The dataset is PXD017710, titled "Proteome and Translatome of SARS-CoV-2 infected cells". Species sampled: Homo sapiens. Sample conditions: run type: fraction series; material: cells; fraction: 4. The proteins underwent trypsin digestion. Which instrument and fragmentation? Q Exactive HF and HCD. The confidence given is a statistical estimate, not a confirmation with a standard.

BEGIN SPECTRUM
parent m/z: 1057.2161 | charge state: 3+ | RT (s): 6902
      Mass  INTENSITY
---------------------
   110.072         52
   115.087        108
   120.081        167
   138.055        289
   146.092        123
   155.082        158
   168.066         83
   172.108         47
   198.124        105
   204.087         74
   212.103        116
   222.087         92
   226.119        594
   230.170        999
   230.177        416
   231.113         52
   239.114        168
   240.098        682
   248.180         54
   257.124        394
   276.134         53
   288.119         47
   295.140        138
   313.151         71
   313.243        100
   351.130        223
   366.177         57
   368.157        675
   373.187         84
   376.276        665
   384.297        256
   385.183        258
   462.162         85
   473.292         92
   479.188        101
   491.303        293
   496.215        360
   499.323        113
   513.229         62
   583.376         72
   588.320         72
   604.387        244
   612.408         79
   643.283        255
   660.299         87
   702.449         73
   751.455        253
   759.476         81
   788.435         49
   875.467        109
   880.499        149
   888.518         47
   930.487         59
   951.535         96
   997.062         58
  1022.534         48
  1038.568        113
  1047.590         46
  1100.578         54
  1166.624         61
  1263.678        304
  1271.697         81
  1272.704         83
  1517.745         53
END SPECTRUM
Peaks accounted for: 376.276: y1 | 491.303: y2 | 604.387: y3 | 751.455: y4 | 880.499: y5 | 951.535: y6 | 1038.568: y7 | 1166.624: y9 | 1263.678: y10 | 997.062: y14^2+ | 257.124: b2 | 385.183: b3 | 473.292: y2-18 | 239.114: b2-18 | 240.098: b2-17 | 368.157: b3-17 | 496.215: b4-17 | 643.283: b5-17 | 1517.745: b11-17 | 155.082: int. PG | 198.124: int. PQ-28 | 226.119: int. PQ | 276.134: int. QF | 288.119: int. SAE | 313.151: int. PGAS | 373.187: int. PQF | 513.229: int. PGASAE | 583.376: int. K[+229.1629]PQ | 588.320: int. DDK[+229.1629] | 120.081: imm(F) | 230.170: whole tag
Candidate: QQQQFSSLDDK[+229.1629]PQFPGASAEFIDK[+229.1629]
P(correct): 99%
Theoretical neutral mass: 3168.6133 Da; Precursor mass error: +4.1 ppm; Explained intensity: 69%; Bonds covered: 12 of 23; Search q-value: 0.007; Source protein: 2-oxoisovalerate dehydrogenase subunit alpha, mitochondrial (BCKDHA, P12694); Residues: 41-64; Stretches of unproven order: Q4-D10, K11-F14, G16-A17